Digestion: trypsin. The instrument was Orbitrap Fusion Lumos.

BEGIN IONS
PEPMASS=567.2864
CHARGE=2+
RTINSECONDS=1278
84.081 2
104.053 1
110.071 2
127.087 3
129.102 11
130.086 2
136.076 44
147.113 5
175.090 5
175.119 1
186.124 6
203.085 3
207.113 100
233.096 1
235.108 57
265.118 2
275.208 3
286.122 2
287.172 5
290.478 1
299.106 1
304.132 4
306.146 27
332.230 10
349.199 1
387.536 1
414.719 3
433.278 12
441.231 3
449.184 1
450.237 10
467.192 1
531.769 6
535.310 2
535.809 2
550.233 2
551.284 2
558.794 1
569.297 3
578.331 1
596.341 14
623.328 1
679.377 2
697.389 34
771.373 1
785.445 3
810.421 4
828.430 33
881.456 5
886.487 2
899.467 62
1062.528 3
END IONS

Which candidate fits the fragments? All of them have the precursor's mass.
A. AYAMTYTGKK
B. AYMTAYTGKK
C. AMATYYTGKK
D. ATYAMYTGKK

(A)
Totals of matched b and y ions: 15 for A, 11 for B, 8 for C and 7 for D.

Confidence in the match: 99%
Peak assignments: 84.081 [imm. K-17], 104.053 [imm. M], 129.102 [y1-18], 130.086 [y1-17], 136.076 [imm. Y], 147.113 [y1], 175.090 [int(AM-28)], 186.124 [int(GK)], 203.085 [int(AM)], 207.113 [a2], 233.096 [int(MT)], 235.108 [b2], 265.118 [int(TY)], 275.208 [y2], 286.122 [int(AMT-18)], 287.172 [int(TGK)], 304.132 [int(AMT)], 306.146 [b3], 332.230 [y3], 349.199 [y6(2+)], 414.719 [y7(2+)], 433.278 [y4], 441.231 [y8-18(2+)], 450.237 [y8(2+)], 531.769 [y9(2+)], 578.331 [y5-18], 596.341 [y5], 679.377 [y6-18], 697.389 [y6], 810.421 [y7-18], 828.430 [y7], 881.456 [y8-18], 899.467 [y8], 1062.528 [y9]